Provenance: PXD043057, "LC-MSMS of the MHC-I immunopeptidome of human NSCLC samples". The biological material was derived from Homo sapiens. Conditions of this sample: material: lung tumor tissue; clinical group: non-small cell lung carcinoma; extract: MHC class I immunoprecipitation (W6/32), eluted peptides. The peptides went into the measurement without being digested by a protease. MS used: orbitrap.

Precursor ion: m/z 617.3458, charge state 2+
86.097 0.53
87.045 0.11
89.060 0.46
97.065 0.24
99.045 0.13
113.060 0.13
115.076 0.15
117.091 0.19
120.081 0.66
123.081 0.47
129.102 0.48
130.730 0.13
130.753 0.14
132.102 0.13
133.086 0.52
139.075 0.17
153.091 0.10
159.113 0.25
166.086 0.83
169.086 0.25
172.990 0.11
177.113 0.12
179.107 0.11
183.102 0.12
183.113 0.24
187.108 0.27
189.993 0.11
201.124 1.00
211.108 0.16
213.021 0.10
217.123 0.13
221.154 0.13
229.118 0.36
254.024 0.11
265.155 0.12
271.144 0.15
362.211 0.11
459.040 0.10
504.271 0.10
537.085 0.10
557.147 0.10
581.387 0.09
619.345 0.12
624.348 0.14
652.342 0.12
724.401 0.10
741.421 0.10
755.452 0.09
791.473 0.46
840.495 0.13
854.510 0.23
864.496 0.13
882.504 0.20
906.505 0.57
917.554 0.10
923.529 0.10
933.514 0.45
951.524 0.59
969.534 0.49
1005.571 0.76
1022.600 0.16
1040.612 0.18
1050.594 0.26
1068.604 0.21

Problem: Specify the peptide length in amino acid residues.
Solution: Its length is 11 residues.

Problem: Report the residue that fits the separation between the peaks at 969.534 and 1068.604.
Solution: Measured gap 99.070 versus residue mass 99.068: a match to valine (V).

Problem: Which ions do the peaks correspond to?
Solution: {"86.097": "imm(L/I)", "120.081": "imm(F)", "159.113": "VS-28 internal", "166.086": "y1", "187.108": "VS internal", "201.124": "a2", "211.108": "b2-18", "229.118": "b2", "265.155": "y2", "652.342": "b6-18", "791.473": "y7", "854.510": "a8", "864.496": "b8-18", "882.504": "b8", "906.505": "y8", "951.524": "b9-18", "969.534": "b9", "1005.571": "y9", "1040.612": "a10", "1050.594": "b10-18", "1068.604": "b10"}

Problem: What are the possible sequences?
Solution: EVVDARLVSVF (99%)

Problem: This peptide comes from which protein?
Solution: E3 ubiquitin-protein ligase HECW2 (HECW2, Q9P2P5), residues 1431 to 1441.

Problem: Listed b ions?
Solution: b2, b8, b9 and b10.